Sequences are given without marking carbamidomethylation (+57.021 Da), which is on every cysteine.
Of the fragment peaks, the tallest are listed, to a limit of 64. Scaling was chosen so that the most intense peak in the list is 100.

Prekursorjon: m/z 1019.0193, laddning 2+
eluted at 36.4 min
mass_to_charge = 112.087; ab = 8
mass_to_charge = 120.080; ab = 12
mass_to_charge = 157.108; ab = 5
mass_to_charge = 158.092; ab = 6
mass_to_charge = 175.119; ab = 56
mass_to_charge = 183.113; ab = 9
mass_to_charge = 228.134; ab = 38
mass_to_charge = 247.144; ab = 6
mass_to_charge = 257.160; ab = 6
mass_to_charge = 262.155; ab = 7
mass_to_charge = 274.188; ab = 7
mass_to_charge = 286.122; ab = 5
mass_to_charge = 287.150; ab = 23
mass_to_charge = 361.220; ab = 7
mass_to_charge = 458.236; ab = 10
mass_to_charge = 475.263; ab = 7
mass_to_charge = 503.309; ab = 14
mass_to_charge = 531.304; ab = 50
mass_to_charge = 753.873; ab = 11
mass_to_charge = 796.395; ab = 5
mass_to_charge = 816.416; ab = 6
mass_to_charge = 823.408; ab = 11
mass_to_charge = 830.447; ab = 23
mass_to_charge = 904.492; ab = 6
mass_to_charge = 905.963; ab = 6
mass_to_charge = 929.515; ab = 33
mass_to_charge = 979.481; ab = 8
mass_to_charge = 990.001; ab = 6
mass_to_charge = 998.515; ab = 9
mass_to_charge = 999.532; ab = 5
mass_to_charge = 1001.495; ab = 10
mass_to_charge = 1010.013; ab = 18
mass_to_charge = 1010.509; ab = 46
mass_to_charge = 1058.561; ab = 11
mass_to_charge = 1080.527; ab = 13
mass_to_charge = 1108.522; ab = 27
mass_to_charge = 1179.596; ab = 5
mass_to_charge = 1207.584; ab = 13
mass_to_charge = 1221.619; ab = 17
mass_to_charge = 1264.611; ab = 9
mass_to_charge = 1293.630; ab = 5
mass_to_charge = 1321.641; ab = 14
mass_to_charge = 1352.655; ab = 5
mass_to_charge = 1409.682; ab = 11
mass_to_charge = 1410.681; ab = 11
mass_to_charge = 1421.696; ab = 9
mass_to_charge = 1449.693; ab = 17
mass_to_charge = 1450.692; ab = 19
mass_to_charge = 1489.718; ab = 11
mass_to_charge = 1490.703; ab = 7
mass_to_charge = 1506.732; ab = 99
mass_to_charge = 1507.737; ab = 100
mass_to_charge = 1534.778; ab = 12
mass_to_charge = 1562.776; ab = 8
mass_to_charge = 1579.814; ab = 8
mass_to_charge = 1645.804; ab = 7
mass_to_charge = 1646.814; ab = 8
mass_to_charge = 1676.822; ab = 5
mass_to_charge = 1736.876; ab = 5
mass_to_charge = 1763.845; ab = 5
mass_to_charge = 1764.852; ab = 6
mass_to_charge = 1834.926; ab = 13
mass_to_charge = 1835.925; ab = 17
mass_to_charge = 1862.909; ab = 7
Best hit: GAVFRPGMYEVGGQINSVR [very strong]
Modifications: none
Precursor mass error: -1.0 ppm
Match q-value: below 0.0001
Precursor neutral mass: 2036.024 Da
Order not shown by the fragments: G1-V3, F4-R5
Fragment annotation: {"112.087": "immonium R-NH3", "120.080": "immonium F", "157.108": "y1-H2O", "158.092": "y1-NH3", "175.119": "y1", "228.134": "b3", "247.144": "int. VF", "257.160": "y2-NH3", "274.188": "y2", "286.122": "int. PGM", "361.220": "y3", "458.236": "y4-NH3", "475.263": "y4", "503.309": "a5", "531.304": "b5", "753.873": "y14(2+)", "816.416": "b8", "823.408": "y15-NH3(2+)", "830.447": "y8", "929.515": "y9", "979.481": "b9", "1010.013": "precursor-H2O(2+)", "1010.509": "precursor-NH3(2+)", "1058.561": "y10", "1080.527": "a10", "1108.522": "b10", "1179.596": "a11", "1207.584": "b11", "1221.619": "y11", "1264.611": "b12", "1321.641": "b13", "1352.655": "y12", "1409.682": "y13", "1410.681": "y13 13C", "1421.696": "a14", "1449.693": "b14", "1450.692": "b14 13C", "1489.718": "y14-NH3", "1506.732": "y14", "1507.737": "y14 13C", "1534.778": "a15", "1562.776": "b15", "1645.804": "y15-NH3", "1646.814": "y15-NH3 13C", "1676.822": "b16", "1763.845": "b17", "1764.852": "b17 13C", "1834.926": "a18", "1835.925": "a18 13C", "1862.909": "b18"}

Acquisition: The material is from Prevotella intermedia ATCC 25611 = DSM 20706. Conditions of this sample: strain: ATCC 25611; medium: brain-heart infusion and tryptic soy broth with hemin, vitamin K and cysteine; time: 24 h growth. Digest: trypsin. Analysis was carried out on Orbitrap Fusion Lumos.